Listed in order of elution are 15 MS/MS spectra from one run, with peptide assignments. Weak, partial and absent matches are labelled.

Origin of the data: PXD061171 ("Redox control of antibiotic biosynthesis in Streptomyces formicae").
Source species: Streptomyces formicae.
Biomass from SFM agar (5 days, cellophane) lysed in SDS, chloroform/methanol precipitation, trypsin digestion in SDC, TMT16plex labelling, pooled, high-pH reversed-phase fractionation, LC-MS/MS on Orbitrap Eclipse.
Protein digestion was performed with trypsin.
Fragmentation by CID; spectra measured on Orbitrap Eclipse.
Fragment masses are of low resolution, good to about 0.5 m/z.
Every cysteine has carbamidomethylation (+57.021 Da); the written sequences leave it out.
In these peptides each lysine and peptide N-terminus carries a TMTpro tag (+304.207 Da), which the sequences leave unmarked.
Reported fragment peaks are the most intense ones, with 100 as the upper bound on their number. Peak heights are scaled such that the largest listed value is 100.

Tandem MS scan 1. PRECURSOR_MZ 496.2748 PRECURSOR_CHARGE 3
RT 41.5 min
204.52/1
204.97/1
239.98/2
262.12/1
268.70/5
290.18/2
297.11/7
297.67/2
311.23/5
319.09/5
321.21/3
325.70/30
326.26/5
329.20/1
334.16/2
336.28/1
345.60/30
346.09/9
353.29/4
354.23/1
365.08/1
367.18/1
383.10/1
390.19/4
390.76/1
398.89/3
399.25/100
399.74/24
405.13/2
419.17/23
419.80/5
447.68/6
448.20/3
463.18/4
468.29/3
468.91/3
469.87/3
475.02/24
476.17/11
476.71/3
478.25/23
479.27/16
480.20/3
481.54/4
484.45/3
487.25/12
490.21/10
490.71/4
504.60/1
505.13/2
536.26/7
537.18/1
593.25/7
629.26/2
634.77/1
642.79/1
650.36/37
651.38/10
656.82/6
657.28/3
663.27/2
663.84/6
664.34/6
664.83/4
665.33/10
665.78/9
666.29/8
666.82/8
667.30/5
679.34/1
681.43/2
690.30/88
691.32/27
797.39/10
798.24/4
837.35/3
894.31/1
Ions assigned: no ion series assigned
Possible peptides: unknown

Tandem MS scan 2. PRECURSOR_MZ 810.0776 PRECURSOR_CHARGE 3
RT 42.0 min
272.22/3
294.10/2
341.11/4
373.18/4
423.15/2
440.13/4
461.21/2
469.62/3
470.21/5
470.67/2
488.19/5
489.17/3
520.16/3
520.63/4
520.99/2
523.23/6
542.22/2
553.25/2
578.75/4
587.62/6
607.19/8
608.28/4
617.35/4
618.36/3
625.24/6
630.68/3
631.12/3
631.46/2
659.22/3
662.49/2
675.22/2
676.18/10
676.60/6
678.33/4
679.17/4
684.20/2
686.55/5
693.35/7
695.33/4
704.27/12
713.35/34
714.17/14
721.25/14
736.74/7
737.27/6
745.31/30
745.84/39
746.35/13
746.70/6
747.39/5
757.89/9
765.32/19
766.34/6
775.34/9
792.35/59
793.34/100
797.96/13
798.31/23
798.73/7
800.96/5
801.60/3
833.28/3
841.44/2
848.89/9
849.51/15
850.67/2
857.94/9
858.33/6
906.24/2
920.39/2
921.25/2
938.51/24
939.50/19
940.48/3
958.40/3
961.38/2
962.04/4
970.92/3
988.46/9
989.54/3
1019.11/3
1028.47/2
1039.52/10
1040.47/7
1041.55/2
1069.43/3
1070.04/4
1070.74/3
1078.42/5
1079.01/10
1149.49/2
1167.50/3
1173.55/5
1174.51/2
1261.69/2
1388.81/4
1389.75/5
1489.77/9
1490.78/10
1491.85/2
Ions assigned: no ion series assigned
Possible peptides: no reliable match

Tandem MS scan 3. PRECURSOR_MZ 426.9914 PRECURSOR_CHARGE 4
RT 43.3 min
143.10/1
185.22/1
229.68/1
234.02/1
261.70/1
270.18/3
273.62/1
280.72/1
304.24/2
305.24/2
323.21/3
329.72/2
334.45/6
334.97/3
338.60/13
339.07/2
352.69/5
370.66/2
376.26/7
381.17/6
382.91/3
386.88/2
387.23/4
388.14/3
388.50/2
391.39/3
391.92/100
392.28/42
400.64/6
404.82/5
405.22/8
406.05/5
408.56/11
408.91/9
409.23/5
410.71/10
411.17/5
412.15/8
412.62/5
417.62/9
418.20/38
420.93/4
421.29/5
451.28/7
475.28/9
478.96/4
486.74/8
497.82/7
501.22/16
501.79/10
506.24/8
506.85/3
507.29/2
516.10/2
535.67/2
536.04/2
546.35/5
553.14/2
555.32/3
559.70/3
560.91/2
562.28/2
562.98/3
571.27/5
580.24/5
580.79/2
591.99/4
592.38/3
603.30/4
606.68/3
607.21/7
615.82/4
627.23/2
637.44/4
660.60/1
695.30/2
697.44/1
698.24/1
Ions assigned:
mz,ion
338.60,y5++
501.22,y8++
376.26,b1
475.28,b2
546.35,b3
603.30,b4
392.28,b6-H2O++
506.24,b8-H2O++
405.22,y11-H2O+++ or y11-NH3+++
Possible peptides:
1. AVAGTPLDHHVQR (prob. 0.35)

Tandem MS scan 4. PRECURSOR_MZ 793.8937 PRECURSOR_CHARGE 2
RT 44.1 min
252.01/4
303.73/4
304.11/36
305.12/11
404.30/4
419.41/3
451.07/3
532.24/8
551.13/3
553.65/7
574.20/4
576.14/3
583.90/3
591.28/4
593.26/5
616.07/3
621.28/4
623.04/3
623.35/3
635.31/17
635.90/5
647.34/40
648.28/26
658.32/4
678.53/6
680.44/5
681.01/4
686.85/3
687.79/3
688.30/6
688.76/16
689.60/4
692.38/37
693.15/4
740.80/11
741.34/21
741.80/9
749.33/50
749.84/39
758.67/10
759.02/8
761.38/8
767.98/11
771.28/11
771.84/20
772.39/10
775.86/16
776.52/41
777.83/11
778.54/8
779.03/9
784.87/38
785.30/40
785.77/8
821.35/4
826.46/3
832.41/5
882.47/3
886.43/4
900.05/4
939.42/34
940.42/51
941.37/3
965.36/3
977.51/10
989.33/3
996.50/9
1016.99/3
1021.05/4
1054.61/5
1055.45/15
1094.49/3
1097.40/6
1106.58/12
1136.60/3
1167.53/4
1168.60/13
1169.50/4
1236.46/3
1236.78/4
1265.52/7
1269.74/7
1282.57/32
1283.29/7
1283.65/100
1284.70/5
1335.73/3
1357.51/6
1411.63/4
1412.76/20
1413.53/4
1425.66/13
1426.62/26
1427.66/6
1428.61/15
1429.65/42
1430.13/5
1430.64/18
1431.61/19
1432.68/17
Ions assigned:
mz,ion
304.11,y2
591.28,y5
882.47,y7
939.42,y8
532.24,b2
647.34,b3
832.41,b5
1282.57,b9
1411.63,b10
574.20,y5-NH3
977.51,b6-H2O
1265.52,b9-NH3
785.30,precursor-NH3++
Possible peptides:
1. NIDGQYTADER via the M+1 peak (prob. 0.85)
Chemical formula: C60[13C]7H105N17[15N]2O25; Share of listed intensity explained: 18%; Order not fixed by the main ion series: N1-I2, T7-D9

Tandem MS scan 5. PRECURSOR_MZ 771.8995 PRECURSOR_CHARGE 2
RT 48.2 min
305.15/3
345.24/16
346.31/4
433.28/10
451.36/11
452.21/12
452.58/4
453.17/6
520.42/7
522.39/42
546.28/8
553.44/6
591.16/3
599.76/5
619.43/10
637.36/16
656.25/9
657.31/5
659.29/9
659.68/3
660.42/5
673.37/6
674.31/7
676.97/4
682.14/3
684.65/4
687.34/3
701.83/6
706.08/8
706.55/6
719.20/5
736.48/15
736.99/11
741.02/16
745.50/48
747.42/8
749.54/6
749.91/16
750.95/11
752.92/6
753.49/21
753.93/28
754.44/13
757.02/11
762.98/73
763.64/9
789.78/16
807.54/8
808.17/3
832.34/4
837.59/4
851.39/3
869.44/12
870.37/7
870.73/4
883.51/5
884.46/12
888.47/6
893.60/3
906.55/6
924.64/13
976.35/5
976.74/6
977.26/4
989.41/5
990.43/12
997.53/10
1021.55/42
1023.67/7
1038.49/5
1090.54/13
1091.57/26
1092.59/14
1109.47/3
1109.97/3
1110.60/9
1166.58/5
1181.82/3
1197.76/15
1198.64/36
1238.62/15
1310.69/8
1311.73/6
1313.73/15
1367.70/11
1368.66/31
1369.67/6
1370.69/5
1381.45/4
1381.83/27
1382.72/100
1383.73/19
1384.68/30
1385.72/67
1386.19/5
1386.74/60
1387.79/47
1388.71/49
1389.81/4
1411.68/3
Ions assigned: no ion series assigned
Possible peptides: no peptide assigned

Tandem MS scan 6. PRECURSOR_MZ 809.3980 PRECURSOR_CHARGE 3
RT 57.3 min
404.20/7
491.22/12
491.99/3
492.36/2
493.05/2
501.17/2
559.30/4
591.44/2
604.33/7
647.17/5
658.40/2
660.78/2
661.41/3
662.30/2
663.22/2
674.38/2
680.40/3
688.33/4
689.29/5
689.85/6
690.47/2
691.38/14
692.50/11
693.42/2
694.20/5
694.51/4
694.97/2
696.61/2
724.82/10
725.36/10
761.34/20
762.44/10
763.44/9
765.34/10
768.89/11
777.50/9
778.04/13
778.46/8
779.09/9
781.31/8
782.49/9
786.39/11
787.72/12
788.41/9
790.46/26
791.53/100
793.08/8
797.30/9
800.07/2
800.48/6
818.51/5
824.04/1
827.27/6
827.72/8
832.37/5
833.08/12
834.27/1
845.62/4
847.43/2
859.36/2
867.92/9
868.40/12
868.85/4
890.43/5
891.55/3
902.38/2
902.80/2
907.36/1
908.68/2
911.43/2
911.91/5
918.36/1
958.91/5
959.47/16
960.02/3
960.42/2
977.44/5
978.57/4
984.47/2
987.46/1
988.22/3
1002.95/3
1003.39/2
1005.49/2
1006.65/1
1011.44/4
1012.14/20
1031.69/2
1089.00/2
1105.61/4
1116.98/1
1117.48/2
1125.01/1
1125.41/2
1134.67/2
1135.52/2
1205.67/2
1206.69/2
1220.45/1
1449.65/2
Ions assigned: no ion series assigned
Possible peptides: unassigned

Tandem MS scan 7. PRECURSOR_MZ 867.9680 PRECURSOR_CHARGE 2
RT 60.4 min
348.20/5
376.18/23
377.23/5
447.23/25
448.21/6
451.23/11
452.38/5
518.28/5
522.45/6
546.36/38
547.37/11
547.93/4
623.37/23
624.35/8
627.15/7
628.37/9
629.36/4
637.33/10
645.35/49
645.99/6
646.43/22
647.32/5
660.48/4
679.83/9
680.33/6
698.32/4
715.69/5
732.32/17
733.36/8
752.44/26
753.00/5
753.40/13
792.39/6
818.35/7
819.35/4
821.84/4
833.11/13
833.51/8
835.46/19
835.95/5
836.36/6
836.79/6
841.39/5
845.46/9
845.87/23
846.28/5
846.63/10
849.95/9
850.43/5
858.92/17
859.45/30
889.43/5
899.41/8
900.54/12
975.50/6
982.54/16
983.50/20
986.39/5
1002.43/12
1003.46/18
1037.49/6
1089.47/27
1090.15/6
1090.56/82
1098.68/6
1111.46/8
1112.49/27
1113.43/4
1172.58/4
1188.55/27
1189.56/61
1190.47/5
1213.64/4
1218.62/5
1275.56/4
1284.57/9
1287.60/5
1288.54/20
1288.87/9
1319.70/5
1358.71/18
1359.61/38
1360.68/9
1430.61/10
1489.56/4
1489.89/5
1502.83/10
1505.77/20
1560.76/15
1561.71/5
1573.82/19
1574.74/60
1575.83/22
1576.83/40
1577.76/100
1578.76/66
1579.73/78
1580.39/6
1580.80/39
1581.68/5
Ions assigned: no ion series assigned
Possible peptides: unidentified

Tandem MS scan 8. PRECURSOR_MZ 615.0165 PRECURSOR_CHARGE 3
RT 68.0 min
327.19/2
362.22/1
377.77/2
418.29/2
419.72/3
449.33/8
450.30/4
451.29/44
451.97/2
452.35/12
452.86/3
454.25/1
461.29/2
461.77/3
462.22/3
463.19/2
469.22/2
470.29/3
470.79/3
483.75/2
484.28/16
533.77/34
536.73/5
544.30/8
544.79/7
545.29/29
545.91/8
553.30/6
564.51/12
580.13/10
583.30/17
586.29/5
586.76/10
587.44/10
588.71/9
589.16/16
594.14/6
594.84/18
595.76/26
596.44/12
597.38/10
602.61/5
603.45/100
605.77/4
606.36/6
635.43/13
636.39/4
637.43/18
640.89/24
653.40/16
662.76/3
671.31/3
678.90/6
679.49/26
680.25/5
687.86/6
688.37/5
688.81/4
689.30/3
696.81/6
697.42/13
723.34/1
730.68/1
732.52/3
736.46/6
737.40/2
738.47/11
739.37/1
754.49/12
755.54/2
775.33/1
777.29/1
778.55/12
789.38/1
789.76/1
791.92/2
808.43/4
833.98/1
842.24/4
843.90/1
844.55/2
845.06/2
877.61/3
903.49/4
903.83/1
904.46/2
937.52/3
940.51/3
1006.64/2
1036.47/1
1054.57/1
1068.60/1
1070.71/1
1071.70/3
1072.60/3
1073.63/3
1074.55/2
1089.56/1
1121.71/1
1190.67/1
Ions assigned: no ion series assigned
Possible peptides: no confident match

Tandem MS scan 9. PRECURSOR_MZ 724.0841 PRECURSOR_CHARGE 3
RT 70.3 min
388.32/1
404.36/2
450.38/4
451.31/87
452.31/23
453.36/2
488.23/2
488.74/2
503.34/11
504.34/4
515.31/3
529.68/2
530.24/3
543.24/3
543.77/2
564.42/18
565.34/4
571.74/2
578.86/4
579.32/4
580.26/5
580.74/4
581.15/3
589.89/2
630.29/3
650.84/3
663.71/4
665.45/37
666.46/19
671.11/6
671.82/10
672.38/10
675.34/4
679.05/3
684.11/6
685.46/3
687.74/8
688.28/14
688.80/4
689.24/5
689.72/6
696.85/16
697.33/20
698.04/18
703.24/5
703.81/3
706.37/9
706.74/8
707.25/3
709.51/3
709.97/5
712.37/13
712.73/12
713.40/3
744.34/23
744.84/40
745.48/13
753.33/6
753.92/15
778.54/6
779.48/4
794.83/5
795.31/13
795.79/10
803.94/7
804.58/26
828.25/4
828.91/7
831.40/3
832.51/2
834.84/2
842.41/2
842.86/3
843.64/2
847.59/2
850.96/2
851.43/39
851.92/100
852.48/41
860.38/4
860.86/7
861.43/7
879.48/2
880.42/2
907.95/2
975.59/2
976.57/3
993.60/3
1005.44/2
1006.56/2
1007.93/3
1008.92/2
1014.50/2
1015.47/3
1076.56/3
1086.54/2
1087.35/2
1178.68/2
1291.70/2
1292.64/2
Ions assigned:
mz,ion
451.31,y1
564.42,y2
665.45,y3
778.54,y4
993.60,y6
404.36,b1
503.34,b2
831.40,b5
1076.56,b8
1291.70,b10
697.33,b11++
803.94,b13++
976.57,y6-NH3
744.84,b12-H2O++
851.92,b14-H2O++
452.31,y1 13C
504.34,b2 13C
565.34,y2 13C
666.46,y3 13C
832.51,b5 13C
1292.64,b10 13C
Possible peptides:
1. VVPACGSTTNTITLK (prob. 0.99)
Chemical formula: C82[13C]14H166N20[15N]4O29S; Share of listed intensity explained: 44%; Species: Streptomyces formicae; Order not fixed by the main ion series: P3-C5, G6-T8

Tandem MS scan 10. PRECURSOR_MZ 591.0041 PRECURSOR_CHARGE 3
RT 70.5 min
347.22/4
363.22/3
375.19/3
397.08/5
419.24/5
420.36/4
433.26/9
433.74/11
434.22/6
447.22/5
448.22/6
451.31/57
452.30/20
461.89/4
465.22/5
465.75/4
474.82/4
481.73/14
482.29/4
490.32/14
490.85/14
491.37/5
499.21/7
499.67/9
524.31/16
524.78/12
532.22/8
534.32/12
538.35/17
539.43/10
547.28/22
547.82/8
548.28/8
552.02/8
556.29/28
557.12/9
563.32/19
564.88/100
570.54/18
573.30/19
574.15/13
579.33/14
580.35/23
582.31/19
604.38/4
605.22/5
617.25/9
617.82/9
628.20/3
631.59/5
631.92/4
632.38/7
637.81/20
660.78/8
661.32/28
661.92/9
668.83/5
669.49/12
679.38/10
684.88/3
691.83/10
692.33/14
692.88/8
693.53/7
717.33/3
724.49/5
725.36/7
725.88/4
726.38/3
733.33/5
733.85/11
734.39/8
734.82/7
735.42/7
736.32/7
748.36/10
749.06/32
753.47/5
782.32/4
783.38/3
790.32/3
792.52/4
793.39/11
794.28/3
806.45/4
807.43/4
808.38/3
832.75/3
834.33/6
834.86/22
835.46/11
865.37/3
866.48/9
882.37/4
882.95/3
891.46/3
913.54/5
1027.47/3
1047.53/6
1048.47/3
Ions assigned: no ion series assigned
Possible peptides: no confident match

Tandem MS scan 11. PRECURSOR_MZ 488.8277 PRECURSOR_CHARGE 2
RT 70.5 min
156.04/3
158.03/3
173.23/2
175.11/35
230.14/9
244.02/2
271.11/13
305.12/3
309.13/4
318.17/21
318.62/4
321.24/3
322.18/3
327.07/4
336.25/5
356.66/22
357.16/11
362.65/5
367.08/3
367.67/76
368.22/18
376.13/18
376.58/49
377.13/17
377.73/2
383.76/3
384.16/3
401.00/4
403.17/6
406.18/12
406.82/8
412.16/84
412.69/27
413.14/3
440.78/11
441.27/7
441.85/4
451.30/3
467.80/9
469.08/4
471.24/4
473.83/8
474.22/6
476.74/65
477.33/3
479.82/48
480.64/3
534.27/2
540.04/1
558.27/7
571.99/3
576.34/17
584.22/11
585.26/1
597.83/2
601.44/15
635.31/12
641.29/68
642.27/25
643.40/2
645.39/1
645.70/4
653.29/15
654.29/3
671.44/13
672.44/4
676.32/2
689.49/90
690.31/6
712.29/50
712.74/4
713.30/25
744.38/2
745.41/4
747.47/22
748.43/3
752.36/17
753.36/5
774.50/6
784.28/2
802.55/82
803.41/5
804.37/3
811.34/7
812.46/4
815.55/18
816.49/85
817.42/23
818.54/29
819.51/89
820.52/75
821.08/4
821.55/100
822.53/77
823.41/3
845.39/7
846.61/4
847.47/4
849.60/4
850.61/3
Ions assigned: no ion series assigned
Possible peptides: unknown

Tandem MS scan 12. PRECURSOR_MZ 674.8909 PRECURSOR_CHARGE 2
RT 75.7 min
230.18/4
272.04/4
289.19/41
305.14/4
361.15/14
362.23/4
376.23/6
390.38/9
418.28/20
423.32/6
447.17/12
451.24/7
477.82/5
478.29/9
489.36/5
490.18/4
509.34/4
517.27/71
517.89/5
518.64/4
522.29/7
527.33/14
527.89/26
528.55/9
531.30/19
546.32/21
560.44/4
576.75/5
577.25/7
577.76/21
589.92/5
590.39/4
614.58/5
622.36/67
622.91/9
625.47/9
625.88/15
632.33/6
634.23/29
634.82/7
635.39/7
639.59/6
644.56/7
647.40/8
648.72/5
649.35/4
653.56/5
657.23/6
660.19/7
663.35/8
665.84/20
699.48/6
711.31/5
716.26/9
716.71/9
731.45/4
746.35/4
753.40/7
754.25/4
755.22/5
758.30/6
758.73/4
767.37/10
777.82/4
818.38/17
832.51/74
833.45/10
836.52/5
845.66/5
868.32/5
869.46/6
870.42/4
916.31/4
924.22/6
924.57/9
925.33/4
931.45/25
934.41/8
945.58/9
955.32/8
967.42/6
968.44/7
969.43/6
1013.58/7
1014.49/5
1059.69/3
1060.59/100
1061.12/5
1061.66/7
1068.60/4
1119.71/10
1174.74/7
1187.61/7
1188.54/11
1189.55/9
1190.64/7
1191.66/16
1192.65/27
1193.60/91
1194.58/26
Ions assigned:
mz,ion
289.19,y3
517.27,y5
632.33,y6
731.45,y7
818.38,y8
931.45,y9
418.28,b1
531.30,b2
832.51,b5
945.58,b6
1060.59,b7
1174.74,b9
699.48,b4-H2O
390.38,a1
590.39,a3
665.84,precursor-H2O++
833.45,b5 13C
Possible peptides:
1. LISVDLDGGR (prob. 0.90)
Chemical formula: C52[13C]7H102N14[15N]2O19; Share of listed intensity explained: 35%; Order not fixed by the main ion series: none

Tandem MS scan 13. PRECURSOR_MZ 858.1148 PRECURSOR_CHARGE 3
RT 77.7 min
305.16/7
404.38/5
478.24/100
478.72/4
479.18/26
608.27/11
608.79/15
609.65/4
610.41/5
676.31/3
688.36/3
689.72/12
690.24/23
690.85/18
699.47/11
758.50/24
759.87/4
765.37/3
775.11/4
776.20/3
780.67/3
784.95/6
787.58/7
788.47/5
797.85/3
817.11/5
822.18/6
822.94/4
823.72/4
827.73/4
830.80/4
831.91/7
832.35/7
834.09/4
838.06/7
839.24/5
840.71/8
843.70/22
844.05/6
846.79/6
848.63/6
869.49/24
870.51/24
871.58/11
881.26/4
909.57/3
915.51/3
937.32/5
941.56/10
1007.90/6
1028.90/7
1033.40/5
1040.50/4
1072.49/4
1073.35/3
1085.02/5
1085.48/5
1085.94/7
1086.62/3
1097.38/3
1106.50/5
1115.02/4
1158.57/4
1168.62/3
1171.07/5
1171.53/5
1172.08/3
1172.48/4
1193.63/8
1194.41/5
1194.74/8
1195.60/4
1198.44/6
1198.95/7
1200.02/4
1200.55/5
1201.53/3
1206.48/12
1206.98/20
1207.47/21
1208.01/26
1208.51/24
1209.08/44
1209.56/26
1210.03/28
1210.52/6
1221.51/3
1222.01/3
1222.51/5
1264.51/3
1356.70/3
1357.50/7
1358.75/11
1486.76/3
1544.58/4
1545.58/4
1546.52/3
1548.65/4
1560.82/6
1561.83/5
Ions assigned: no ion series assigned
Possible peptides: unknown

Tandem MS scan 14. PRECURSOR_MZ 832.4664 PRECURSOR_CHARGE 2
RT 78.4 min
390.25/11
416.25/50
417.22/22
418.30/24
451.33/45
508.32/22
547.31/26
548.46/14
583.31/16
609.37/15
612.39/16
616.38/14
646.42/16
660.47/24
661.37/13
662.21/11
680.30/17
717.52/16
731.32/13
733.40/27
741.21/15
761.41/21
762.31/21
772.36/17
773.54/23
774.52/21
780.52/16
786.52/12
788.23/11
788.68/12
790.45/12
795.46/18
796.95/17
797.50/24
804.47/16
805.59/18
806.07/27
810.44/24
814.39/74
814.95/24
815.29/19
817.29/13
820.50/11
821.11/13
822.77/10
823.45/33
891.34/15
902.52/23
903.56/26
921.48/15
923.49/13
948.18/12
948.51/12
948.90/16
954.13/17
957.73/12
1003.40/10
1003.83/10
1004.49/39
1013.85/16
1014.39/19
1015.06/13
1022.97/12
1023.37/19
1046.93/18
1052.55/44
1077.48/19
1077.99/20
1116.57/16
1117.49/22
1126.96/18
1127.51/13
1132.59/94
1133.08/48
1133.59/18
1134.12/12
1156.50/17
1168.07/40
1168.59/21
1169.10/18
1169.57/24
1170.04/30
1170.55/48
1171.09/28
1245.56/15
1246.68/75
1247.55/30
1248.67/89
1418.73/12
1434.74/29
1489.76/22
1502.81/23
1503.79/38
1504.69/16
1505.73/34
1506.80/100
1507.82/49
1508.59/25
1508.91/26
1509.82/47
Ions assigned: no ion series assigned
Possible peptides: none found

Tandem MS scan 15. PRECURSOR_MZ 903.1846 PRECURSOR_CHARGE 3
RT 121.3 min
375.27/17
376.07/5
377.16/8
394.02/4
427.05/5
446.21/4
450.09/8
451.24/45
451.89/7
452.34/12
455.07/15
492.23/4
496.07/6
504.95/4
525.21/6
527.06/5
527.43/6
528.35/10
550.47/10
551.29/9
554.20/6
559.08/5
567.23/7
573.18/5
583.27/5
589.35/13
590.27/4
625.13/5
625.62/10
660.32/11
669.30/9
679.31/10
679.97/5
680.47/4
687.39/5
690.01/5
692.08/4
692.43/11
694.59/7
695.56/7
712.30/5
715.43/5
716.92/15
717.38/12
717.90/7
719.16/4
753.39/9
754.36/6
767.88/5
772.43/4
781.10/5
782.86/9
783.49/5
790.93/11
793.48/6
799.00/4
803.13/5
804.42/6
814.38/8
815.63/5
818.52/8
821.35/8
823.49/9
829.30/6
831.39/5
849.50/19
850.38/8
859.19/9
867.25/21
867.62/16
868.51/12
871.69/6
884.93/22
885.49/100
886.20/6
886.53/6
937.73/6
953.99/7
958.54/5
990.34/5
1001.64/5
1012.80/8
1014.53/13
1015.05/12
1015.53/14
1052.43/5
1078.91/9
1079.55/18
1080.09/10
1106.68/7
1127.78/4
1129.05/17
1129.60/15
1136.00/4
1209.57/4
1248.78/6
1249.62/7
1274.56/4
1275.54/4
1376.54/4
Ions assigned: no ion series assigned
Possible peptides: no peptide assigned